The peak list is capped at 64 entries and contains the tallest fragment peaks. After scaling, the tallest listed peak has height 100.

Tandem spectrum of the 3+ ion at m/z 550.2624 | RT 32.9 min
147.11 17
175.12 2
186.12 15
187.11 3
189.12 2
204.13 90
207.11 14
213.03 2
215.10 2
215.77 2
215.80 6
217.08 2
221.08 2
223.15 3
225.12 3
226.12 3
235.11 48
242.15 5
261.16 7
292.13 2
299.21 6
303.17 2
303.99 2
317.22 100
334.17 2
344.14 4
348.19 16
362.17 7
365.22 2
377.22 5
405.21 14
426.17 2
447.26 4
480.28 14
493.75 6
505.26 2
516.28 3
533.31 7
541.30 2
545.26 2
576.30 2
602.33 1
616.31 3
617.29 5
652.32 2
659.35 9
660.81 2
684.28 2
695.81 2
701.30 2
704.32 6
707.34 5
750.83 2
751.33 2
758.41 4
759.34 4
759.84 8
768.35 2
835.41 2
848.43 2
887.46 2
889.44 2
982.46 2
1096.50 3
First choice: IQSSHNFQMESVNK
Confidence: very high
Formula: C69H109N21O24S; Calculated monoisotopic mass: 1647.7675 Da; Cleavages seen: 11 of 13; Protein match: Golgi membrane protein 1 (GOLM1, A0AAA9SKW7); Neutral mass: 1647.765 Da
Peak assignments:
y_1+ 147.11
b_2-NH3+ 225.12
b_2+ 242.15
y_2+ 261.16
y_4+ 447.26
y_5+ 576.30
y_10++ 617.29
y_11++ 660.81
y_12-NH3++ 695.81
y_12++ 704.32
y_6+ 707.34
y_13-H2O++ 759.34
y_13-NH3++ 759.84
y_13++ 768.35
y_8+ 982.46
y_9+ 1096.50

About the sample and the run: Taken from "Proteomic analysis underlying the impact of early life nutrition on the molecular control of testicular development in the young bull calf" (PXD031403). The sample was sourced from Bos taurus. Recorded for this sample: material: testes parenchyma. The protease here was trypsin. Recorded with HCD fragmentation (instrument: Q Exactive).